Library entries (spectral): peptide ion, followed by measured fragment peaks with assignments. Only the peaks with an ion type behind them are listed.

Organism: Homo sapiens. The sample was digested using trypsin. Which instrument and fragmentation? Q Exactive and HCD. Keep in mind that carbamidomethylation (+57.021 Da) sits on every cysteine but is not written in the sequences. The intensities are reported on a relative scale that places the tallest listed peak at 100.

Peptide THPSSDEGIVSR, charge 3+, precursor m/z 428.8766
    811.323 = 8 <b8+>
    625.261 = 11 <b6+>
    531.324 = 28 <y5+>
    474.302 = 14 <y4+>
    387.150 = 22 <internal-PSSD>
    361.218 = 100 <y3+>
    343.207 = 8 <y3-H2O+>
    262.150 = 38 <y2+>
    245.124 = 18 <y2-NH3+>
    239.113 = 38 <b2+>
    185.092 = 8 <internal-PS>
    175.119 = 55 <y1+>
    158.091 = 12 <y1-NH3+>
    112.087 = 12 <imm(R-NH3)>
    110.071 = 54 <imm(H)>
    102.055 = 31 <imm(E)>
Confidence: 0.99